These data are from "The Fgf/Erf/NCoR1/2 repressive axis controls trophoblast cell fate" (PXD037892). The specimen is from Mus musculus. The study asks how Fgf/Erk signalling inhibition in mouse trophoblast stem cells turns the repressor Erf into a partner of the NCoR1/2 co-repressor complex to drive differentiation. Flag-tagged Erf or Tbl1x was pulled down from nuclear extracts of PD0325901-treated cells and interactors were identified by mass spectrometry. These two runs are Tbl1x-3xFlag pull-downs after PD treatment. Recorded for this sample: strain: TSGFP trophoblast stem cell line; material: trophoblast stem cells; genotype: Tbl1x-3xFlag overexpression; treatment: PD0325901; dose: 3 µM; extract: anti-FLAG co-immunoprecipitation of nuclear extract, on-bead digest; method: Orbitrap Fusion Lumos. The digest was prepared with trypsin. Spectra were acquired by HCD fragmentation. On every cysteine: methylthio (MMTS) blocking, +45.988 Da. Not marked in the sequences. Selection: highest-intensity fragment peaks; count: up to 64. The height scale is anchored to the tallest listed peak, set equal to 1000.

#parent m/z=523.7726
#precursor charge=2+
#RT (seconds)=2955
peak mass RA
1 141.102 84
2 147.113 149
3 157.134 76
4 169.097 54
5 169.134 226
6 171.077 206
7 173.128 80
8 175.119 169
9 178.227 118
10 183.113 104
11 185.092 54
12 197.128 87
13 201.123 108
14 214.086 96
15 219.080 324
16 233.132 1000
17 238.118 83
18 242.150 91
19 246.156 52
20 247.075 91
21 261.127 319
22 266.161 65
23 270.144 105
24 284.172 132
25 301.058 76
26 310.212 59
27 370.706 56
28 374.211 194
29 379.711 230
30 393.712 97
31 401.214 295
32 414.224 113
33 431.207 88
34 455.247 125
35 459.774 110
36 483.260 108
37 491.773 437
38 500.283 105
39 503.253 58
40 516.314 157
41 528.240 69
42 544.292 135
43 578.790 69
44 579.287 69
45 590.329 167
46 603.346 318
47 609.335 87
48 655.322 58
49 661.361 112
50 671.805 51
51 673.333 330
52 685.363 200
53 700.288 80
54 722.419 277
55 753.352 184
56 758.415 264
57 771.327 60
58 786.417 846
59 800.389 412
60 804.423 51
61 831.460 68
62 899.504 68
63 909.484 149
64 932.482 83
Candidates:
* M(+15.99)ILEIM(+15.99)HK (secure, 99%)
Modifications: oxidation on M1 and oxidation on M6
Elemental formula: C45H79N11O13S2
Precursor error: +0.6 ppm
Bonds covered: 7 of 7
Protein match: Insulin-like growth factor 2 mRNA-binding protein 1 (Igf2bp1, O88477)
Protein's organism: Mus musculus
Residues whose order the peaks leave open: none
Labelled peaks: a2 at 233.132 | y6 at 786.417 | precursor-CH4SO++ at 491.773 | y5 at 673.333 | b2 at 261.127 | y6-CH4SO at 722.419 | b3 at 374.211 | y1 at 147.113 | y4 at 544.292 | y2 at 284.172 | y6++ at 393.712 | y3 at 431.207 | b2-CH4SO at 197.128 | y5-CH4SO at 609.335 | y7 at 899.504 | y2-H2O at 266.161 | b3-CH4SO at 310.212 | y5-H2O at 655.322 | b4 at 503.253
Probably co-isolated: LSSPATLNSR [z=2] - y1 at 175.119 | b2 at 201.123 | y5 at 590.329 | y6 at 661.361 | y7 at 758.415 | y9 at 932.482